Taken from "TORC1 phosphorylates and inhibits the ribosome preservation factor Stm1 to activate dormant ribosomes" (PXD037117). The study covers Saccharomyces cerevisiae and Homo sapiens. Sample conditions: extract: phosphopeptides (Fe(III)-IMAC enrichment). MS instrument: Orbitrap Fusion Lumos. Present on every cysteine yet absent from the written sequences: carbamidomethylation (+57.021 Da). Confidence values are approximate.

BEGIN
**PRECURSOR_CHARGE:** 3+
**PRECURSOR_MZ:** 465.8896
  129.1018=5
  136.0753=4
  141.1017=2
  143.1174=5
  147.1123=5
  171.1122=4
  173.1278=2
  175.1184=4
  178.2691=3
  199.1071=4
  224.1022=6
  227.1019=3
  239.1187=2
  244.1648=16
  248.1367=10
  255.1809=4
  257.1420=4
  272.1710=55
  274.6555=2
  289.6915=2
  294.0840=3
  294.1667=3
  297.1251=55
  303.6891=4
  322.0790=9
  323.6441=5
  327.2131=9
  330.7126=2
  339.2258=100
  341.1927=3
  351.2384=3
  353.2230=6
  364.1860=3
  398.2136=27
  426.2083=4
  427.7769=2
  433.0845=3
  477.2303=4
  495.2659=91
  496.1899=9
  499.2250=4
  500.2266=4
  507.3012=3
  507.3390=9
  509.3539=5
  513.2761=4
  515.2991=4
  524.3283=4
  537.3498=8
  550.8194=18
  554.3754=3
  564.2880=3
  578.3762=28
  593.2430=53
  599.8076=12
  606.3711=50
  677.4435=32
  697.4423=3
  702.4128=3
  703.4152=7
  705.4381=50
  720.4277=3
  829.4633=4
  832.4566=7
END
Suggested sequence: VARPLS(ph)VPGS(ph)PR [confident]
Precursor mass error: -0.2 ppm | Matched intensity: 58% | Cleavages seen: 7 of 11 | Observed mass: 1394.647 Da
Ions assigned:
175.1184 → y1 +R
272.1710 → y2 +P
496.1899 → y4 +GS(ph)
593.2430 → y5 +P
297.1251 → y5++
171.1122 → b2 +VA
327.2131 → b3 +R
537.3498 → b5 +PL
341.1927 → y3-H3PO4
398.2136 → y4-H3PO4
495.2659 → y5-H3PO4
248.1367 → y5-H3PO4++
564.2880 → y10-H3PO4++
599.8076 → y11-H3PO4++
606.3711 → b6-H3PO4
303.6891 → b6-H3PO4++
705.4381 → b7-H3PO4
353.2230 → b7-H3PO4++
143.1174 → a2
509.3539 → a5
322.0790 → int. PGS(ph)